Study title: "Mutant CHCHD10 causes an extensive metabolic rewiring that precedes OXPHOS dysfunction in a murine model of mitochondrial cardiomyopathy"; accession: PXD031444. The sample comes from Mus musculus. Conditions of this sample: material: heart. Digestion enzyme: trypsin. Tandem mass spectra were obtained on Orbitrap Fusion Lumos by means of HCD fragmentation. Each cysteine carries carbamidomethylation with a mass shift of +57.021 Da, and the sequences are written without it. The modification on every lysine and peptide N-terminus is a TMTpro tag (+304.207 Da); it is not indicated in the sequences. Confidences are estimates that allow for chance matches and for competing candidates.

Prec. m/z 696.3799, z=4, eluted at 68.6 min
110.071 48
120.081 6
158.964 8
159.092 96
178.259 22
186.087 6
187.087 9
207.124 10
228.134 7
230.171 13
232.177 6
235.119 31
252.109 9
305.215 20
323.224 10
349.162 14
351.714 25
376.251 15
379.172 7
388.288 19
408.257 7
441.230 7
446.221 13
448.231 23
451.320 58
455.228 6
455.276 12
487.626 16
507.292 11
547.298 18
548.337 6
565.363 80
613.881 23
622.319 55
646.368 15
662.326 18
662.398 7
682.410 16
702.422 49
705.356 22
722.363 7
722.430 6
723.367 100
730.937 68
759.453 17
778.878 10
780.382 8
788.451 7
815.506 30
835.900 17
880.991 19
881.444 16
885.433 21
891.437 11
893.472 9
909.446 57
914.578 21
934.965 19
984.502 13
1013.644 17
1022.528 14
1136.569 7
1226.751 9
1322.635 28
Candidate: AMDTWLNADPHNVVVLHNK
Confidence: 99%
Elemental formula: C112[13C]14H198N30[15N]4O34S | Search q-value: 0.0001 | Source protein: Tensin-1 (Tns1, E9Q0S6) | Protein positions: 267-285 | Protein's organism: Mus musculus | Precursor neutral mass: 2781.490 Da
Ion assignments:
110.071,imm(H)
159.092,imm(W)
186.087,NA internal
207.124,PH-CO internal
228.134,LN internal
235.119,PH internal
252.109,HN internal
305.215,cleaved tag
349.162,PHN internal
351.714,y3²⁺
376.251,b1
408.257,y4²⁺
448.231,PHNV internal
451.320,y1
455.276,y9³⁺
487.626,y10³⁺
507.292,b2
547.298,PHNVV internal
548.337,y2-NH3
565.363,y2
613.881,y8²⁺
622.319,b3
646.368,PHNVVV internal
682.410,y9²⁺
702.422,y3
705.356,b4-H2O
722.430,y10-NH3²⁺
723.367,b4
730.937,y10²⁺
778.878,b11²⁺
788.451,y11²⁺
815.506,y4
835.900,b12²⁺
880.991,y13²⁺
885.433,b13²⁺
891.437,b5-H2O
909.446,b5
914.578,y5
934.965,b14²⁺
984.502,b15²⁺
1013.644,y6
1022.528,b6
1136.569,b7
1226.751,y8
1322.635,b9